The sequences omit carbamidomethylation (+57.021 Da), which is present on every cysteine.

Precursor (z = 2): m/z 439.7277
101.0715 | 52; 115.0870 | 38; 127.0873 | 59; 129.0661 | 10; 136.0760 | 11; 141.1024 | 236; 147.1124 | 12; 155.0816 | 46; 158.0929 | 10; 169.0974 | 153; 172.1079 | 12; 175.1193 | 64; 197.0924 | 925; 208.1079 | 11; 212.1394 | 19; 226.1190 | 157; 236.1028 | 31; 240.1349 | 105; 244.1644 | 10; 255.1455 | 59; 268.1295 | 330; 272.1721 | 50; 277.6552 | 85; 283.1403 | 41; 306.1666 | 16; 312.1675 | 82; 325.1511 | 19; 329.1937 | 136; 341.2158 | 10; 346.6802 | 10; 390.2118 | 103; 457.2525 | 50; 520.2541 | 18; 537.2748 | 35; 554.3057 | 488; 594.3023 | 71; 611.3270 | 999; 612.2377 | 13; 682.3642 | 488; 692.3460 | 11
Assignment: [Acetyl]-GPAGPQGPR (0.99)
Calculated monoisotopic mass: 877.4406 Da | From protein: Collagen alpha-1(I) chain (COL1A1, P02452) | Precursor neutral mass: 877.441 Da
Labelled peaks: imm. Q (101.0715) | internal GP-CO (127.0873) | internal AG (129.0661) | internal GP (155.0816) | y1-NH3 (158.0929) | a2 (169.0974) | y1 (175.1193) | b2 (197.0924) | internal PQ (226.1190) | a3 (240.1349) | y2-NH3 (255.1455) | b3 (268.1295) | y2 (272.1721) | y5++ (277.6552) | internal GPQ (283.1403) | y6++ (306.1666) | y3-NH3 (312.1675) | b4 (325.1511) | y3 (329.1937) | y8++ (390.2118) | y4 (457.2525) | y5-NH3 (537.2748) | y5 (554.3057) | y6-NH3 (594.3023) | y6 (611.3270) | y7 (682.3642)

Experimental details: The sample under study is from Homo sapiens. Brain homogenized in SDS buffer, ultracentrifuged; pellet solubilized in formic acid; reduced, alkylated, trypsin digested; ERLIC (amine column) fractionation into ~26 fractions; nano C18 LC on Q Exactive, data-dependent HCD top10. The sample: run type: fraction series; material: post-mortem brain tissue; clinical group: dementia; fraction: ERLIC fraction 08. Proteolytic enzyme: trypsin. Fragmentation type: HCD.